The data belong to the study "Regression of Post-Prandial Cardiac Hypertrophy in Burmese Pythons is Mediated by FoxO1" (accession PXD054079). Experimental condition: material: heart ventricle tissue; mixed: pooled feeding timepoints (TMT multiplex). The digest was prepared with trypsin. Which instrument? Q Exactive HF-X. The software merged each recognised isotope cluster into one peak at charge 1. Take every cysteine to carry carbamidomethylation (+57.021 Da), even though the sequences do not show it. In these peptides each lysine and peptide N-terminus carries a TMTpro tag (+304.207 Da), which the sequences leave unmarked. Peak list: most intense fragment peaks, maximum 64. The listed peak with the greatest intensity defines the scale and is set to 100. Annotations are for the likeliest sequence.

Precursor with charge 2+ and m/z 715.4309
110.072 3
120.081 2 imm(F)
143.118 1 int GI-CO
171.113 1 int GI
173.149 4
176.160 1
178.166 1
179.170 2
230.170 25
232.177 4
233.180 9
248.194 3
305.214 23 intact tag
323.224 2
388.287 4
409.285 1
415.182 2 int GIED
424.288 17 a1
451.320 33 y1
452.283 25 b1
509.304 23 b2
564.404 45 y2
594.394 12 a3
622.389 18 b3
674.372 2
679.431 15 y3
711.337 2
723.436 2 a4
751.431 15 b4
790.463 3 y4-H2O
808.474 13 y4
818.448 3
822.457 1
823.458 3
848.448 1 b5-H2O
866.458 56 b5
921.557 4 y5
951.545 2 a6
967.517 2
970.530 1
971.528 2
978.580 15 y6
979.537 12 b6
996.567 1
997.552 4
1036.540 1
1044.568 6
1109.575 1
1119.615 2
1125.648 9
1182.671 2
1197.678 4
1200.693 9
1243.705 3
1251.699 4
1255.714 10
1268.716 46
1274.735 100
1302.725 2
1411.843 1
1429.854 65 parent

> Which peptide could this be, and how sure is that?
1. FGIEDLK: 99%

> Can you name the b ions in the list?
b1, b2, b3, b4, b5 and b6.

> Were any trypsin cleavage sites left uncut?
No missed cleavages.

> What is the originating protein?
Thymocyte nuclear protein 1 (THYN1, A0A9F5N051), residues 81 to 87.